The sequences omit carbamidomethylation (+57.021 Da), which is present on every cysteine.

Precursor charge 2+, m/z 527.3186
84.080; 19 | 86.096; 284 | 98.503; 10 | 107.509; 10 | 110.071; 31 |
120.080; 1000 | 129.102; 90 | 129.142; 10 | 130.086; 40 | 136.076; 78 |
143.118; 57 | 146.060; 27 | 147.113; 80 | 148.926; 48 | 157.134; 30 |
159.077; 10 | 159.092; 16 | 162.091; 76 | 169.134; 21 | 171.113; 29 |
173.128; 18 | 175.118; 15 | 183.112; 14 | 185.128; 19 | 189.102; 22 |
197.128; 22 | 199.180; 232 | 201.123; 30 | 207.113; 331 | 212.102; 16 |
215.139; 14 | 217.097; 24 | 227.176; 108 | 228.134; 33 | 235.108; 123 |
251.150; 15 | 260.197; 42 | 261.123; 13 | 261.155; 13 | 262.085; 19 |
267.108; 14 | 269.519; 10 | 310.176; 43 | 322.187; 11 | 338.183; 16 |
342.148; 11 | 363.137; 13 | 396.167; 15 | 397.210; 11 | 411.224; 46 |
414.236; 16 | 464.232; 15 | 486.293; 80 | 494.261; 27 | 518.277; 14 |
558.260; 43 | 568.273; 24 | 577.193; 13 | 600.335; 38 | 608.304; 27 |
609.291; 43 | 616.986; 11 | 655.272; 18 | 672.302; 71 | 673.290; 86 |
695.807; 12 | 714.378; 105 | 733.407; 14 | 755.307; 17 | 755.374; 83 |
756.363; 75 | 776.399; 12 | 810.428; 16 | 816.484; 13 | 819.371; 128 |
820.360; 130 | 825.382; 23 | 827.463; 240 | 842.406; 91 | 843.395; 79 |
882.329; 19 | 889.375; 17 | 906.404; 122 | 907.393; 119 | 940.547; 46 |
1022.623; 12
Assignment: LLLNNPELK (prob. 0.65); alternatively ILLNNPELK (prob. 0.35)
Fragment assignments for the leading candidate: immonium K-NH3 at 84.080; immonium L/I at 86.096; y1-H2O at 129.102; y1-NH3 at 130.086; y1 at 147.113; a2 at 199.180; b2 at 227.176; y2 at 260.197; y7^2 at 414.236; y4 at 486.293; y5 at 600.335; y6 at 714.378; y7 at 827.463; y8 at 940.547

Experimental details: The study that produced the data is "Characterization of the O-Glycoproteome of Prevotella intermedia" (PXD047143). The sample was obtained from Prevotella intermedia ATCC 25611 = DSM 20706. Sample conditions: strain: ATCC 25611. Proteolysis was carried out with trypsin. MS/MS acquired on Orbitrap Fusion Lumos.